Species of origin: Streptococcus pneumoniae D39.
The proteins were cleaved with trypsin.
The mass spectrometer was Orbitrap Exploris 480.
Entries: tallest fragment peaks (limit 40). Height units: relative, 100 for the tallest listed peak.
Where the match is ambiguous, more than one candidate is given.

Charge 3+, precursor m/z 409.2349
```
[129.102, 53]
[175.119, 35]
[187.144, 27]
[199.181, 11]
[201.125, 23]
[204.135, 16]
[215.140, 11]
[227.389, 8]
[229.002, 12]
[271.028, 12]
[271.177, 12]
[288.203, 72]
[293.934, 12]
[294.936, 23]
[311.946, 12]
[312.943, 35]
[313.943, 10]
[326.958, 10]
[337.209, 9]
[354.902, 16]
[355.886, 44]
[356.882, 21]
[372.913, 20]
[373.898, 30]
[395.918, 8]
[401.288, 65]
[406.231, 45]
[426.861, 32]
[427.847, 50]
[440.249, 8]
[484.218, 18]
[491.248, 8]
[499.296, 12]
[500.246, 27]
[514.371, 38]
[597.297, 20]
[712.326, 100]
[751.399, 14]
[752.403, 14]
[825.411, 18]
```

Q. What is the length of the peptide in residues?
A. Peptide length = 10 residues.

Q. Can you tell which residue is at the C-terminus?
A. That is arginine (R).

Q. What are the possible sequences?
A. DLRDPDLIIR [near certain]

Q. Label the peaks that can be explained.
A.
712.33,b6
288.20,y2
401.29,y3
514.37,y4
175.12,y1
500.25,b4
201.13,a2
597.30,b5
484.22,int RDPD
825.41,b7
499.30,y8++
271.18,y2-NH3

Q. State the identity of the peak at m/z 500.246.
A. The annotation at m/z 500.246 is b4, which stands for the first 4 residues (DLRD), charge 1+.

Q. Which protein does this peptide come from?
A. Isoprenyl transferase (uppS, Q97SR4), residues 191 to 200.

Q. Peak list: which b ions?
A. b4, b5, b6 and b7.

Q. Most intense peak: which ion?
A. The m/z 712.326 peak is b6, meaning the first 6 residues (DLRDPD), charge 1+.